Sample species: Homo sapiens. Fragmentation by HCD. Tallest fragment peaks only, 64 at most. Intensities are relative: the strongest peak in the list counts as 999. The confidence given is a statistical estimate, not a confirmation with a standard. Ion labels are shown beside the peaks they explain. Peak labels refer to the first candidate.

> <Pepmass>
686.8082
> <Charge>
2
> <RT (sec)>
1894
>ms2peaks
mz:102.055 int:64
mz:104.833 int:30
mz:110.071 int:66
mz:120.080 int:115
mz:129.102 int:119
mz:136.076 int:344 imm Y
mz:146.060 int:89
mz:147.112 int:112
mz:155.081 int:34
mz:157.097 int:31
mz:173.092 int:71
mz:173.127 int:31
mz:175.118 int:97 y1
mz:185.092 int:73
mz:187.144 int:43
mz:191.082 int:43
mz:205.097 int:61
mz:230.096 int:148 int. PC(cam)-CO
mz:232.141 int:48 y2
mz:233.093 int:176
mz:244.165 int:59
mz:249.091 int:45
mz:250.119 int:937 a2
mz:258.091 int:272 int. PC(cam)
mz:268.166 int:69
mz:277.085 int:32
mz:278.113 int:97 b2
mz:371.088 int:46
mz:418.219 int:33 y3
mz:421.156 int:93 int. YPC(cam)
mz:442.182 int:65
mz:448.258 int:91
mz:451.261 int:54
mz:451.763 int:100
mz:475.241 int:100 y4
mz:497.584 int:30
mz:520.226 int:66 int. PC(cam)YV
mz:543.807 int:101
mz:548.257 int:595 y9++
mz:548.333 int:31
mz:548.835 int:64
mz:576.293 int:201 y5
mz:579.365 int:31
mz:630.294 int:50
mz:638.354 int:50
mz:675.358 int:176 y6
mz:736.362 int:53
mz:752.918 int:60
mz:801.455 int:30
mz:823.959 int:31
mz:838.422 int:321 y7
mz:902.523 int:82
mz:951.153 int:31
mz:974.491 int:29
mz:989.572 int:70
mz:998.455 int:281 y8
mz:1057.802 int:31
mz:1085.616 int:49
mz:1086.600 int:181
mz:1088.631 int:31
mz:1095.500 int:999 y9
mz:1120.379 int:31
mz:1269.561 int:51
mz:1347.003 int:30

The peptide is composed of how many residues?
Residues: 11.

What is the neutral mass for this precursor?
1371.602 Da, the result of (m/z minus 1.00728) times 2.

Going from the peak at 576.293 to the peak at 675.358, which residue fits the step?
The difference is 99.065, which corresponds to valine (V), residue mass 99.068.

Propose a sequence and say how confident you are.
NYPC(cam)YVTGWGR [99%]

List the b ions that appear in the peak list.
b2.

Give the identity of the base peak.
Ion y9 is the peak at m/z 1095.500: the last 9 residues (PCYVTGWGR), charge 1+.

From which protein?
Chymotrypsin-like elastase family member 2A (CELA2A, P08217), residues 152 to 162; it is shared, with other genes numbering 1.